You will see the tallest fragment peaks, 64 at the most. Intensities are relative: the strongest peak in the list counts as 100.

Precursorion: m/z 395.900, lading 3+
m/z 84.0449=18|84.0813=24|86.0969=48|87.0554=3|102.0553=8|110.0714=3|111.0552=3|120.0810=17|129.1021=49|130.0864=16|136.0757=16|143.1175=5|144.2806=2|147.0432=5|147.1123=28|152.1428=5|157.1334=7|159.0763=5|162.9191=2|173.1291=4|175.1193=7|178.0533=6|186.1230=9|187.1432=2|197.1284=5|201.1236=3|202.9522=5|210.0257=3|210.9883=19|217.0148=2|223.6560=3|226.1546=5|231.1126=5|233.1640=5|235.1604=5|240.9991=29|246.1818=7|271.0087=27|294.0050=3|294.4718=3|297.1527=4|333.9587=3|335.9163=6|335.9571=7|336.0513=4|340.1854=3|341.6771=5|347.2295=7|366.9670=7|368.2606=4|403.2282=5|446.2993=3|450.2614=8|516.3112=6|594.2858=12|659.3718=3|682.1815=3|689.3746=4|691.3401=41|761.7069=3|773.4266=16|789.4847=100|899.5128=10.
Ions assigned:
84.0449 imm(E-H2O)
84.0813 imm(K-NH3)
86.0969 imm(L/I)
87.0554 imm(N)
102.0553 imm(E)
129.1021 y1-H2O
130.0864 y1-NH3
147.1123 y1
159.0763 b2
223.6560 y4++
246.1818 y2
340.1854 int(PLE)
347.2295 y3
446.2993 y4
450.2614 y8++
689.3746 y6
899.5128 y8
First choice: TGKPLENVTVK (prob. 0.99)
Modified residues: none
Formula: C52H92N14O17
Calculated monoisotopic mass: 1184.6765 Da
Matched intensity: 36%
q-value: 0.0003
Protein match: Alpha-2-macroglobulin family protein (SAMN05444388_103406, A0A1M5LCA2)
Protein positions: 508-518
Order not shown by the fragments: T1-G2, P4-L5, E6-N7

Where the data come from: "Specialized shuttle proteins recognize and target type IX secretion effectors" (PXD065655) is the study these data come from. In terms of species, the sample is from Flavobacterium johnsoniae. Recorded for this sample: strain: CJ1827 (streptomycin-resistant derivative of ATCC 17061); material: cell lysate; medium: Casitone Yeast Extract (CYE); extract: anti-GFP co-immunoprecipitation after DSSO cross-linking. Digest: trypsin. Which instrument? Q Exactive Plus. Fragment peaks have been charge-reduced to 1+ wherever their charge could be determined.